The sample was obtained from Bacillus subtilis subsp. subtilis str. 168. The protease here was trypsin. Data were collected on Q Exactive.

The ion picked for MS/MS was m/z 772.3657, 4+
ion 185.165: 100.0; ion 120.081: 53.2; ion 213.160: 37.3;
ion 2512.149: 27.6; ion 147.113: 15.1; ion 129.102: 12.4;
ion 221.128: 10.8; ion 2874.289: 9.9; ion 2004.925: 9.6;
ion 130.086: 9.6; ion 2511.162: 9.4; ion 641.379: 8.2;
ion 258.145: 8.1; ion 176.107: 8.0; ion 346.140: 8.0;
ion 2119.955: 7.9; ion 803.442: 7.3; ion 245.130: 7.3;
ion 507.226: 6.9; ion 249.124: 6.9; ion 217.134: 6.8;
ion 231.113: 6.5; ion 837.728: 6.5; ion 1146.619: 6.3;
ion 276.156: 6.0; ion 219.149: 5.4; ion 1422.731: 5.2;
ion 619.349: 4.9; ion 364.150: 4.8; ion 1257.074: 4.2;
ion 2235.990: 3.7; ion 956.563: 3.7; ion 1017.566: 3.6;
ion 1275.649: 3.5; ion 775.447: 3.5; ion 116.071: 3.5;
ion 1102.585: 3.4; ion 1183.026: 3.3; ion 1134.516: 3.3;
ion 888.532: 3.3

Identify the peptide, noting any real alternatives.
LVFTDPFFDHDTNDFEEELRPFVEK [0.99]

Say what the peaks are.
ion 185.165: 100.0 a2; ion 120.081: 53.2 immonium F; ion 213.160: 37.3 b2;
ion 2512.149: 27.6 y20 isotope; ion 147.113: 15.1 y1; ion 129.102: 12.4 y1-H2O;
ion 221.128: 10.8 internal-FT-CO; ion 2874.289: 9.9 y23; ion 2004.925: 9.6 y16;
ion 130.086: 9.6 y1-NH3; ion 2511.162: 9.4 y20; ion 641.379: 8.2 unassigned;
ion 258.145: 8.1 y2-H2O; ion 176.107: 8.0 unassigned; ion 346.140: 8.0 internal-FTD-H2O;
ion 2119.955: 7.9 y17; ion 803.442: 7.3 unassigned; ion 245.130: 7.3 internal-PF;
ion 507.226: 6.9 internal-DPFF; ion 249.124: 6.9 internal-FT; ion 217.134: 6.8 internal-PF-CO;
ion 231.113: 6.5 internal-FT-H2O; ion 837.728: 6.5 y20+++; ion 1146.619: 6.3 y9;
ion 276.156: 6.0 y2; ion 219.149: 5.4 unassigned; ion 1422.731: 5.2 y11;
ion 619.349: 4.9 y5; ion 364.150: 4.8 internal-FTD; ion 1257.074: 4.2 unassigned;
ion 2235.990: 3.7 unassigned; ion 956.563: 3.7 unassigned; ion 1017.566: 3.6 y8;
ion 1275.649: 3.5 y10; ion 775.447: 3.5 y6; ion 116.071: 3.5 unassigned;
ion 1102.585: 3.4 unassigned; ion 1183.026: 3.3 unassigned; ion 1134.516: 3.3 unassigned;
ion 888.532: 3.3 y7

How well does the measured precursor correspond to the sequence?
The m/z calculates to 772.3659, so the error is -0.3 ppm.

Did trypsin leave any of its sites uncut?
Zero missed sites.

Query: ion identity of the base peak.
Peak at m/z 185.165, assigned a2: the first 2 residues (LV), charge 1+, minus CO.